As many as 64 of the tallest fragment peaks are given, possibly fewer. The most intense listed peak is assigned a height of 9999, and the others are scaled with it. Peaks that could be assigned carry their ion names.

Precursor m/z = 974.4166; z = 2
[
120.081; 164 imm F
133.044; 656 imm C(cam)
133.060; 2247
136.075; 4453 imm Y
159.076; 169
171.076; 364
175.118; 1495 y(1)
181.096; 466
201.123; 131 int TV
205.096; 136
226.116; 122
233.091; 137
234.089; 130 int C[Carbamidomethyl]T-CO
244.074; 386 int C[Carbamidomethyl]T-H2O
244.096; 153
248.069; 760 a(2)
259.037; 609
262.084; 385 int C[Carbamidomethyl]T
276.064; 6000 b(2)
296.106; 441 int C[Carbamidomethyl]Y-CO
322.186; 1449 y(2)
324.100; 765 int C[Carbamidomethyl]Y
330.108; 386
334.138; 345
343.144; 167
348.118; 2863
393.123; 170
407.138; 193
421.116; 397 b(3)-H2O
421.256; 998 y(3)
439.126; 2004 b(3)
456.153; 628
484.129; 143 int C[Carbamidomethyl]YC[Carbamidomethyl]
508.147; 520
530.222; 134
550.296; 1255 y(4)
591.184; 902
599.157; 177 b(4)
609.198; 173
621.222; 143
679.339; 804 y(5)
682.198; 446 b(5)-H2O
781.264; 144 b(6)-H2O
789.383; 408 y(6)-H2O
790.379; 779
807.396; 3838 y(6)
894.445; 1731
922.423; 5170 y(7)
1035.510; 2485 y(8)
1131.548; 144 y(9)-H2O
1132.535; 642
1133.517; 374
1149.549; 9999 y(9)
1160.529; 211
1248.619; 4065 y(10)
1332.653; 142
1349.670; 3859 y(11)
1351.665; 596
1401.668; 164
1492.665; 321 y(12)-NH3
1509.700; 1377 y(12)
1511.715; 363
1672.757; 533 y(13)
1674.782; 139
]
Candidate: DC[Carbamidomethyl]YC[Carbamidomethyl]TVNLDQEEVFR [confident]
Mods: carbamidomethylation on C2 and carbamidomethylation on C4
Chemical formula: C81H122N22O30S2
Calculated mass: 1946.8139 Da
Precursor error: +2.5 ppm
Intensity explained: 78%
Cleavages seen: 13 of 14
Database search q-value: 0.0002
Precursor neutral mass: 1946.819 Da

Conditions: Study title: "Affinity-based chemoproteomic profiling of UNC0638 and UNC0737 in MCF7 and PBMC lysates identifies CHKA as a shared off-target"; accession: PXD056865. Species sampled: Homo sapiens. Recorded for this sample: strain: peripheral blood mononuclear cells; material: whole cell lysate; extract: affinity pull-down on immobilised UNC0965 (biotinylated UNC0638). enzyme=trypsin. Which instrument? Q Exactive. Where isotope peaks gave a fragment's charge, it was converted to its singly charged m/z.